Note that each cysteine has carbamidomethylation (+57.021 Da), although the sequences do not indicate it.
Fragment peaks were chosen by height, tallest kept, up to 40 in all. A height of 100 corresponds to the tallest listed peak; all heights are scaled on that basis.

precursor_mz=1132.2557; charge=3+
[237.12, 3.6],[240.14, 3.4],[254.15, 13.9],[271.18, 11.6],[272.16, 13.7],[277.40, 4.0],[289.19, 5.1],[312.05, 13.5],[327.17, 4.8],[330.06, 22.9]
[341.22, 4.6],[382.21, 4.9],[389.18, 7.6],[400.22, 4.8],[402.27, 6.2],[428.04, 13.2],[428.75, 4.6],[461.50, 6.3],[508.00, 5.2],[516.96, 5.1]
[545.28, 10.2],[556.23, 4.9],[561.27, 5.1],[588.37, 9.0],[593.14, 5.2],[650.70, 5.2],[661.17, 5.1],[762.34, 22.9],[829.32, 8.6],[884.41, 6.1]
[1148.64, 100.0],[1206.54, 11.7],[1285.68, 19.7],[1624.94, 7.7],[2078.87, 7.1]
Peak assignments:
ion	m/z
b3-H2O	254.15
y3-H2O	271.18
b3	272.16
y3	289.19
TQP internal	327.17
b4-H2O	382.21
b4	400.22
y4	402.27
PTQYA internal	561.27
y6	588.37
y11	1148.64
y12	1285.68
y15	1624.94
Rank 1: GITQPTPTFSACYGAAFLLLHPTQYASVLAAK - 90%
Chemical formula: C157H240N38O44S
Calculated monoisotopic mass: 3393.7431 Da
Error: +0.6 ppm
Intensity explained: 53%
Order taken from the database: G1-T3, P5-F17, P22-A26, S27-V28, A30-K32

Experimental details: Proteins were digested with trypsin.